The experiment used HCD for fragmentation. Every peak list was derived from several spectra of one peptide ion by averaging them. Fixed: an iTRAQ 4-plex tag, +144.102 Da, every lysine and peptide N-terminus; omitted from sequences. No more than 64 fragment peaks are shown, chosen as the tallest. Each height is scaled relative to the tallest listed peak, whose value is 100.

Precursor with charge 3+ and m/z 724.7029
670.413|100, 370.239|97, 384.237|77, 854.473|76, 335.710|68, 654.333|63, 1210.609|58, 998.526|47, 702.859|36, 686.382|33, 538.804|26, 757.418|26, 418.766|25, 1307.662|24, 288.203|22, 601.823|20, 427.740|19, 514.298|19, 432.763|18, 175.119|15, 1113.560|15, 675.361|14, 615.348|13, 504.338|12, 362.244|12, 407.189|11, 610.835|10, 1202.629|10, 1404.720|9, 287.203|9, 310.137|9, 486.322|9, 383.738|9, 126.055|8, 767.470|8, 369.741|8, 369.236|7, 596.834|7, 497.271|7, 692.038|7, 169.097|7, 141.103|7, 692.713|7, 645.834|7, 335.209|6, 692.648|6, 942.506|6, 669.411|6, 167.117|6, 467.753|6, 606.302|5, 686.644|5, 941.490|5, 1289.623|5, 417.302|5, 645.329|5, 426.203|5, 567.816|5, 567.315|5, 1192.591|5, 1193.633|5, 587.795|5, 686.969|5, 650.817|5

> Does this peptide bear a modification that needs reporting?
Yes, phosphorylation on S4.

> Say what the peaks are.
* 175.119 = y1 +R
* 288.203 = y2 +I
* 514.298 = y4 +PE
* 615.348 = y5 +T
* 686.382 = y6 +A
* 757.418 = y7 +A
* 854.473 = y8 +P
* 427.740 = y8++
* 998.526 = y10 +GS
* 1113.560 = y11 +D
* 1210.609 = y12 +P
* 1307.662 = y13 +P
* 654.333 = y13++
* 1404.720 = y14 +P
* 702.859 = y14++
* 417.302 = b1 +K
* 504.338 = b2 +S
* 587.795 = b8++
* 497.271 = y4-NH3
* 1192.591 = y12-H2O
* 645.329 = y13-H2O++
* 486.322 = b2-H2O
* 670.413 = b4-H3PO4
* 335.710 = b4-H3PO4++
* 767.470 = b5-H3PO4
* 384.237 = b5-H3PO4++
* 432.763 = b6-H3PO4++
* 538.804 = b8-H3PO4++
* 567.315 = b9-H3PO4++
* 610.835 = b10-H3PO4++
* 650.817 = b10-H2O++
* 692.038 = precursor-H3PO4+++
* 141.103 = internal PA-CO
* 169.097 = internal PA
* 310.137 = internal PPD
* 407.189 = internal PPPD
* 567.816 = b9-H3PO4++ isotope
* 645.834 = y13-H2O++ isotope

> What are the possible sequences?
KSPS[+79.9663]PPPDGSPAATPEIR [confident]

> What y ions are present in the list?
y1, y2, y4, y5, y6, y7, y8, y10, y11, y12, y13 and y14.

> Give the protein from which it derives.
Myc box-dependent-interacting protein 1 (Bin1, O08539), residues 295 to 312.